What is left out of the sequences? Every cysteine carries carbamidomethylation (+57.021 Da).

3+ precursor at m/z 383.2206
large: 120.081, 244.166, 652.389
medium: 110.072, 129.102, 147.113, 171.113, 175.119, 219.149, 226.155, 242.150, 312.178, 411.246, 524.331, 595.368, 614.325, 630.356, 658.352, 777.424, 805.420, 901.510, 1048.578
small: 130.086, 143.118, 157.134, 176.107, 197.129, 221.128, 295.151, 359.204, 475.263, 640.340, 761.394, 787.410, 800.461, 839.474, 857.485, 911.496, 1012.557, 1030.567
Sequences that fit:
1. VFTTRPTTPK: firm
Backbone bonds with an ion: 5 of 9
Residues whose order the peaks leave open: T4-T8
Ion assignments:
mz,ion
120.081,immonium F
129.102,y1-18
130.086,y1-17
147.113,y1
219.149,a2
226.155,y2-18
244.166,y2
359.204,internal-TTR
800.461,y7
901.510,y8
1030.567,y9-18
1048.578,y9

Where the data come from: Organisms in this study: Spodoptera frugiperda and Trichoplusia ni. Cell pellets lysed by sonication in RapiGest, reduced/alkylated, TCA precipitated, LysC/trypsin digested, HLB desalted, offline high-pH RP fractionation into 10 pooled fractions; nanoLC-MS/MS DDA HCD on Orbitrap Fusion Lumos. Sample details: strain: Sf21; material: cells; extract: tryptic peptides, high pH reversed-phase prefractionated; method: MaxQuant Andromeda peak list, HCD FTMS. Protein digestion was performed with trypsin. Processing: isotope clusters collapsed and converted to charge 1; other peaks left as measured.